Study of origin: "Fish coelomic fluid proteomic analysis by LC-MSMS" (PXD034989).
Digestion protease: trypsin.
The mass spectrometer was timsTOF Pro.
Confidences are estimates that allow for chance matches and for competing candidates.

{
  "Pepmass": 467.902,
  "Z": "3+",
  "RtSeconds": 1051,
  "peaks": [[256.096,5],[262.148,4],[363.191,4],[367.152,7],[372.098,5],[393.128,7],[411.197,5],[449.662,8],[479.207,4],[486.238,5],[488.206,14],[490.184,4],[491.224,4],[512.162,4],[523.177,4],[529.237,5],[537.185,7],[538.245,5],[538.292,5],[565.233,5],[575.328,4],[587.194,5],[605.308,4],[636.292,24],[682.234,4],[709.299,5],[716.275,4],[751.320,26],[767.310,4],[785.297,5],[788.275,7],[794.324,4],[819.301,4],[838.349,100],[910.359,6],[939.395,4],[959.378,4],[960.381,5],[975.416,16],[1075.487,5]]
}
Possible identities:
  LTLVHSDGSETSR (probable, 90%)
Elemental formula: C57H96N18O23; Share of listed intensity explained: 58%; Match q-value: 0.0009; Observed mass: 1400.684 Da; Stretches of unproven order: L1-V4, G8-E10, S12-R13
Peaks accounted for:
262.148,y2
363.191,y3
367.152,y7-18^2+
479.207,y9-18^2+
488.206,y9^2+
529.237,y10-17^2+
636.292,y6
751.320,y7
838.349,y8
975.416,y9